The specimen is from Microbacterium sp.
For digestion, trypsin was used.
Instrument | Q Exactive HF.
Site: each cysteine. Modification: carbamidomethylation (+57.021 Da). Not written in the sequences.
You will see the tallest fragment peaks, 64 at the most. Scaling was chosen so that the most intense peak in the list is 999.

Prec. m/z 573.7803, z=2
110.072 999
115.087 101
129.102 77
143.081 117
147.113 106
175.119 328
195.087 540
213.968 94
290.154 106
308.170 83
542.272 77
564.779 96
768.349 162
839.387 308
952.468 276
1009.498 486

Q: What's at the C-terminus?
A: R = arginine.

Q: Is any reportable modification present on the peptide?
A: No reportable modification.

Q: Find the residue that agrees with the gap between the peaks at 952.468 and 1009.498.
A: Gap: 57.030 | Match: glycine (G) | Residue mass: 57.021

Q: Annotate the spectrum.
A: imm(H) (110.072); b2 (195.087); y9 (1009.498); y1 (175.119); y7 (839.387); y8 (952.468); y6 (768.349); parent-H2O++ (564.779); b3 (308.170); b5 (542.272)

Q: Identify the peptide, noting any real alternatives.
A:
#1 HGLAYVSEDR (confidence 99%)

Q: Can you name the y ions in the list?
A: y1, y6, y7, y8 and y9.

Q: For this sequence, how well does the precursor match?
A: The calculated m/z is 573.7805, so the error is -0.4 ppm.

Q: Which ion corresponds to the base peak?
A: The signal at m/z 110.072 is annotated imm(H): the immonium ion of histidine.

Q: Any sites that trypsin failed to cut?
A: There are none.